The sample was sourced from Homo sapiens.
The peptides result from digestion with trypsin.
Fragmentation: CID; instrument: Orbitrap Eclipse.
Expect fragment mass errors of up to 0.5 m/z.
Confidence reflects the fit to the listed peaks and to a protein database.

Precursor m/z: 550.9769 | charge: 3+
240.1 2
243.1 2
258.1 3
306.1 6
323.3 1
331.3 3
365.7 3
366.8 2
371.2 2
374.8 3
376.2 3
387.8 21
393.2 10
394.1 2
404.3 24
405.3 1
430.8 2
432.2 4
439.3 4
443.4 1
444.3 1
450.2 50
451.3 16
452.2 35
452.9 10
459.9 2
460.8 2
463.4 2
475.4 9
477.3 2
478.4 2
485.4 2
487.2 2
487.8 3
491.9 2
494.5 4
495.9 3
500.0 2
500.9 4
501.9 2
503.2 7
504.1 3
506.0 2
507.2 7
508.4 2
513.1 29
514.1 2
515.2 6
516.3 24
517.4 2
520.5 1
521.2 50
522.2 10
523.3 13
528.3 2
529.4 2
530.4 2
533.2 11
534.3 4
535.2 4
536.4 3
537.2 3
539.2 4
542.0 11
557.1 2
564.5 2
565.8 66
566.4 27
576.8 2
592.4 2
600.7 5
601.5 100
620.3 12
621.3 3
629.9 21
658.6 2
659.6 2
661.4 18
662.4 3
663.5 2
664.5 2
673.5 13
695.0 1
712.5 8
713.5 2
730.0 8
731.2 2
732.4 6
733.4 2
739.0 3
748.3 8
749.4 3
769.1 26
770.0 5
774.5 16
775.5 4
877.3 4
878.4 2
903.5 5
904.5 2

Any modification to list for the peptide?
Yes, report a TMTpro tag on the N-terminus.

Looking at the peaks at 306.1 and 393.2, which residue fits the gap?
A difference of 87.1 is observed; it matches serine (S), residue mass 87.0.

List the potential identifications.
[TMTpro]-ATALLEQVAGSMR 0.99

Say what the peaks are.
y2 306.1
b5++ 387.8
y3 393.2
y3 M+1 394.1
y4-H2O 432.2
y8++ 439.3
y4 450.2
y4 M+1 451.3
b6++ 452.2
y9++ 495.9
b7++ 516.3
y5 521.2
y5 M+1 522.2
b8++ 565.8
b9++ 601.5
y6 620.3
y6 M+1 621.3
b4 661.4
b4 M+1 662.4
b11++ 673.5
b12-H2O++ 730.0
y7 748.3
y7 M+1 749.4
b5 774.5
b5 M+1 775.5
y8 877.3
y8 M+1 878.4
b6 903.5
b6 M+1 904.5

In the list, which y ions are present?
y2, y3, y4, y5, y6, y7, y8 and y9.

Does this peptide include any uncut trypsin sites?
There are none.

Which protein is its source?
Nesprin-3 (SYNE3, Q6ZMZ3), residues 515 to 527.